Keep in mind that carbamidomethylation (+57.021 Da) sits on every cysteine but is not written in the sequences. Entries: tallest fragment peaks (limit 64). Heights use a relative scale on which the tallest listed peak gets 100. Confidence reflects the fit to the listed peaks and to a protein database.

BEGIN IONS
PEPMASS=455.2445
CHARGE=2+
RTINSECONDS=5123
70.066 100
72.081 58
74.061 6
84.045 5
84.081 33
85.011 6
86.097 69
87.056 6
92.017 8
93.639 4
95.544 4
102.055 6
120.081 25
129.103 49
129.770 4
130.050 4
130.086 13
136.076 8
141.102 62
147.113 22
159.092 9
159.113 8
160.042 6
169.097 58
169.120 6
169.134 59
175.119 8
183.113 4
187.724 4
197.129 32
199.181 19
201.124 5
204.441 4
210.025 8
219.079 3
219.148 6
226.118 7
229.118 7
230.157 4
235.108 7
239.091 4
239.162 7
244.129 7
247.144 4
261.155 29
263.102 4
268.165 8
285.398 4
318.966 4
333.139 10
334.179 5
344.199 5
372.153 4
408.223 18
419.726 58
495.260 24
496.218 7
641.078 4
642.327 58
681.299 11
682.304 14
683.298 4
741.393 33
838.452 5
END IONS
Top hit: APVFSFNK [very strong, 99%]
Modifications: none
Theoretical neutral mass: 908.4756 Da
Share of listed intensity explained: 73%
Backbone bonds with an ion: 7 of 7
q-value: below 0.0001
Source protein: Carbamoyl phosphate synthase large chain (carB, P63739)
Residues: 885-892
Taxon: Staphylococcus aureus
Precursor neutral mass: 908.474 Da
Fragment annotation:
70.066  imm. P
72.081  imm. V
84.081  imm. K-NH3
87.056  imm. N
120.081  imm. F
129.103  y1-H2O
130.086  y1-NH3
141.102  a2
147.113  y1
169.097  b2
169.134  internal PV-CO
197.129  internal PV
219.148  internal VF-CO
235.108  internal FS
244.129  y2-NH3
247.144  internal VF
261.155  y2
268.165  b3
334.179  internal VFS
344.199  internal PVF
408.223  y3
419.726  y7²⁺
495.260  y4
496.218  internal FSFN
642.327  y5
741.393  y6
838.452  y7

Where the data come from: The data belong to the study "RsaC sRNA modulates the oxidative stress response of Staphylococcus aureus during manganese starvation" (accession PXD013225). The sample was sourced from Staphylococcus aureus. Conditions of this sample: material: cytoplasmic proteins; method: label-free nanoLC-MS/MS. Protein cleavage by trypsin.